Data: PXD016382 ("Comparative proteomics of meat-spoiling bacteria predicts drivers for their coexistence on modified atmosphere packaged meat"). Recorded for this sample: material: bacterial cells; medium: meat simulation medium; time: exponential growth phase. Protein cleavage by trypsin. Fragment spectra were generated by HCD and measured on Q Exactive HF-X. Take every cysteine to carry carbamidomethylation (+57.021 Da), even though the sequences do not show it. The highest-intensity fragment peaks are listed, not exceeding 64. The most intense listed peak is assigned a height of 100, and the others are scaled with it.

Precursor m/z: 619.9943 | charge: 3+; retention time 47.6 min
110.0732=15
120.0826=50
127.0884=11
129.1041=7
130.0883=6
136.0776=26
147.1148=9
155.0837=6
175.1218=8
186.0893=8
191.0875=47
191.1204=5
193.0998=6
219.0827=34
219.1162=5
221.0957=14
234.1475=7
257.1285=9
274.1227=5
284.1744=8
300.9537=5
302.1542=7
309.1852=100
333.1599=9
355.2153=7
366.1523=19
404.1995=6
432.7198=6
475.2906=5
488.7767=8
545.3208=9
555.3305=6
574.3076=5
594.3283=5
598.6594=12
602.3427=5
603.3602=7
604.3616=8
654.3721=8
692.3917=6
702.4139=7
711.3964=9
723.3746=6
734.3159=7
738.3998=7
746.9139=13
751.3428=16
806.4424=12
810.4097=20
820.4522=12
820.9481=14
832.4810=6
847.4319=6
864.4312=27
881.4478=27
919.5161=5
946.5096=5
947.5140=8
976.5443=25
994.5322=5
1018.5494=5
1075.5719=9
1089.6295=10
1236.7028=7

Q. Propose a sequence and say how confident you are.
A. QEHNIELIASENFVSK - 0.99

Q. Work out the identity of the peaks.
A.
110.0732  immonium H
120.0826  immonium F
129.1041  y1-H2O
130.0883  y1-NH3
147.1148  y1
234.1475  y2
432.7198  b7++
594.3283  y5
723.3746  y6
734.3159  b6-NH3
751.3428  b6
810.4097  y7
864.4312  b7
881.4478  y8
994.5322  y9

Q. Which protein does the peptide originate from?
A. Serine hydroxymethyltransferase (glyA, A0AAW8R6U3, Carnobacterium divergens), residues 21 to 36 (other genes whose proteins hold it: 1).

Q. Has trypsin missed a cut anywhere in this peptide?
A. No missed cleavages.